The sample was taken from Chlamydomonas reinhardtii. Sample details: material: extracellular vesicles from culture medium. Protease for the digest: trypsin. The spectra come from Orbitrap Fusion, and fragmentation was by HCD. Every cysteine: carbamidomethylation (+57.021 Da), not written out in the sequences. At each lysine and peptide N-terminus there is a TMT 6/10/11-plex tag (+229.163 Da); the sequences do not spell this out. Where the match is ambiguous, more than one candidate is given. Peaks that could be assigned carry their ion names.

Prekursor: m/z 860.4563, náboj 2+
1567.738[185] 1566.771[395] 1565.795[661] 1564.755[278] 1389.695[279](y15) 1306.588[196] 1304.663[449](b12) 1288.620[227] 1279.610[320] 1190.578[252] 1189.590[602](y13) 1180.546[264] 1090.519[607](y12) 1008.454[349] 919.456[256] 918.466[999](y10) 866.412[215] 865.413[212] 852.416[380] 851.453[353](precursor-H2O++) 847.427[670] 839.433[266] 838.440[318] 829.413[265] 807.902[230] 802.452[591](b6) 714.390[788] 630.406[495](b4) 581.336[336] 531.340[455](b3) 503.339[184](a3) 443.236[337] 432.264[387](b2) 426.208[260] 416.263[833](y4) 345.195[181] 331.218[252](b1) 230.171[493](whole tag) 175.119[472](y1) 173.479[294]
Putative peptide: TTVVGDGSTAADVAAR [0.90]
Calculated mass: 1718.9002 Da
Precursor mass error: -1.2 ppm
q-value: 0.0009
Observed mass: 1718.898 Da
Residues whose order the peaks leave open: G5-D6, G7-D12, V13-A15